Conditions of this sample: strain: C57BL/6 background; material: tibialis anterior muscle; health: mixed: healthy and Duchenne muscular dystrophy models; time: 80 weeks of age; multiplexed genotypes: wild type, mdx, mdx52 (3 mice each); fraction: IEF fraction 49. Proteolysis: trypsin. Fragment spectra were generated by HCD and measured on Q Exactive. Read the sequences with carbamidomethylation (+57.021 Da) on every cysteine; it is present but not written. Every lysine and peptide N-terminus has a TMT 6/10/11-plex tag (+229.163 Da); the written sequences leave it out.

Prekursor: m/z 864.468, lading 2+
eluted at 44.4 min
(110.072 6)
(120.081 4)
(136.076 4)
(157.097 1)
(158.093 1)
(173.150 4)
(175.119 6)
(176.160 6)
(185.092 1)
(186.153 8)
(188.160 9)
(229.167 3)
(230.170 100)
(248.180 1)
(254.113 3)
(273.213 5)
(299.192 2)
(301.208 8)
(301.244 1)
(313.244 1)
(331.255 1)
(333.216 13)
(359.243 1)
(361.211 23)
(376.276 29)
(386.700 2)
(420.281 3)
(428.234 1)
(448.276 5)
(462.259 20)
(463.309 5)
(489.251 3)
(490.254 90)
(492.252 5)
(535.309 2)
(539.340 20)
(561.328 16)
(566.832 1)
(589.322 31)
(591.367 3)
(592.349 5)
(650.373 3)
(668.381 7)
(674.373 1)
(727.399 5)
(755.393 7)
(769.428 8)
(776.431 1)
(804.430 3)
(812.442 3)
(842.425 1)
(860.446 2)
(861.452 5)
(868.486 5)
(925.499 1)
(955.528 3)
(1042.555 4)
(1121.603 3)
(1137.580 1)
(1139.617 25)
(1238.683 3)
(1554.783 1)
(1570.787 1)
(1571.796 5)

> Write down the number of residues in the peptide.
Number of residues: 11.

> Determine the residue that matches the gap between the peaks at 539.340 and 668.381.
With a residue mass of 129.043, glutamate (E) matches the gap of 129.041.

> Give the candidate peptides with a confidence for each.
MEVPSSVTEYK
Match confidence: very strong

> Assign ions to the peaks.
136.076 = Y immonium, 157.097 = internal PS-CO, 185.092 = internal PS, 230.170 = whole tag, 333.216 = a1, 361.211 = b1, 376.276 = y1, 462.259 = a2, 490.254 = b2, 539.340 = y2, 561.328 = a3, 589.322 = b3, 650.373 = y3-H2O, 668.381 = y3, 755.393 = b5-H2O, 769.428 = y4, 842.425 = b6-H2O, 860.446 = b6, 955.528 = y6, 1042.555 = y7, 1121.603 = y8-H2O, 1139.617 = y8, 1238.683 = y9

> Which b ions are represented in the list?
b1, b2, b3 and b6.

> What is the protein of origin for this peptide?
Mannose-6-phosphate isomerase (Mpi, Q924M7), residues 350 to 360.

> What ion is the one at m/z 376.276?
Identity of m/z 376.276: y1 - the last residue (K), charge 1+.

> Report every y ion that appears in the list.
y1, y2, y3, y4, y6, y7, y8 and y9.